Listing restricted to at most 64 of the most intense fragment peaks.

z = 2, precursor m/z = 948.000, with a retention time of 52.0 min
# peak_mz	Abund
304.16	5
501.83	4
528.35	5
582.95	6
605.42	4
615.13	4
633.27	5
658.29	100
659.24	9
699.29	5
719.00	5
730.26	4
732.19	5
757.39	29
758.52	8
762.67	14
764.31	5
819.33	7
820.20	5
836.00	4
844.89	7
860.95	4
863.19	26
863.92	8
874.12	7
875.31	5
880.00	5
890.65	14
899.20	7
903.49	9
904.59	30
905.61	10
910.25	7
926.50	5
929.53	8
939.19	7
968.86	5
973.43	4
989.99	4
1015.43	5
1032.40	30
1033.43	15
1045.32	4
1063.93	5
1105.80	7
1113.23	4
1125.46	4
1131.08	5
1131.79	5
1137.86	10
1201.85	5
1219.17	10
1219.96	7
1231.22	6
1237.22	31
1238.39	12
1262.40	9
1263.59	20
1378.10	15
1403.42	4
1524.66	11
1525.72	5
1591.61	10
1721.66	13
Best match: GLSIFDMVQFVPKEER [strong, 90%]
Modifications: none
Calculated mass: 1893.9659 Da
Intensity explained: 59%
Order not shown by the fragments: G1-S3, F5-D6, P12-E14, E15-R16
Fragment matches:
304.16	y2
605.42	a6
615.13	b6-H2O
633.27	b6
658.29	y5
659.24	y5 isotope
757.39	y6
758.52	y6 isotope
762.67	y12^2
764.31	b7
819.33	y13^2
863.19	b8 or y14^2
904.59	y7
905.61	y7 isotope
973.43	b9-H2O
1015.43	y8-NH3
1032.40	y8
1033.43	y8 isotope
1237.22	b11
1238.39	b11 isotope
1262.40	y10
1524.66	y12
1525.72	y12 isotope
1591.61	b14

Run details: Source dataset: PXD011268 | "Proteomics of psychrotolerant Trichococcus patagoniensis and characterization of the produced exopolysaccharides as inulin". The specimen is from Trichococcus patagoniensis. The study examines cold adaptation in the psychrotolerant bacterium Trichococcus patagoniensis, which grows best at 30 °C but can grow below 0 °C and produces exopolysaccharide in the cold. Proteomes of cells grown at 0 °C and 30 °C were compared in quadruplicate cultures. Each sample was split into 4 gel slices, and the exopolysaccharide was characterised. Sample conditions: strain: DSM 18806T; material: cells; treatment: growth at 30 °C; extract: French press lysate, in-gel tryptic digest; fraction: gel slice b. Proteolysis was carried out with trypsin. The fragmentation method was CID, and the measurements were made on LTQ Orbitrap. Expect fragment mass errors of up to 0.5 m/z.